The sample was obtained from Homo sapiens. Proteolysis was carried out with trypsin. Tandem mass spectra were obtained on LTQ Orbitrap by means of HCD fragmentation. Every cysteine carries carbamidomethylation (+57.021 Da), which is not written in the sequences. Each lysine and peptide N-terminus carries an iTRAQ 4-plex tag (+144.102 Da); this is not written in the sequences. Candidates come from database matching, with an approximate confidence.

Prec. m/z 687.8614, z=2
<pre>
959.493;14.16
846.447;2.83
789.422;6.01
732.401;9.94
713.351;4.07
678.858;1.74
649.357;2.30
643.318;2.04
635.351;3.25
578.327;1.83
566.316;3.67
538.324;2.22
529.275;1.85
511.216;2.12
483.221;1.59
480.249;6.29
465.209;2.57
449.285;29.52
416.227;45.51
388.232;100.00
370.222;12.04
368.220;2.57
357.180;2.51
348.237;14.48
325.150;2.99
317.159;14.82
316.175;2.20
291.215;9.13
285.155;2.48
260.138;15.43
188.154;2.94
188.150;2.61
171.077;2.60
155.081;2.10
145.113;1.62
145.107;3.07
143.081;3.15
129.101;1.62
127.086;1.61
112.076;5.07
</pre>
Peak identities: int. GP-CO 127.086, int. P[Oxidation]G-CO 143.081, int. GP 155.081, int. P[Oxidation]G 171.077, b1 260.138, y1 291.215, b2 317.159, int. P[Oxidation]GGP 325.150, y2 348.237, a3 388.232, b3 416.227, y3 449.285, y9^2 480.249, int. P[Oxidation]GGPGE 511.216, b4 529.275, y4 578.327, y5 635.351, b6 643.318, precursor-H2O^2 678.858, y6 732.401, y7 789.422, y8 846.447, y9 959.493
Proposed peptide: DGVP[Oxidation]GGPGETGK
Est. probability: 90%
Bond coverage: 11 of 11
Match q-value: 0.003
From protein: Collagen alpha-3(VI) chain (COL6A3, P12111)
Position in protein: 2185-2196
Taxon: Homo sapiens
Neutral mass: 1373.708 Da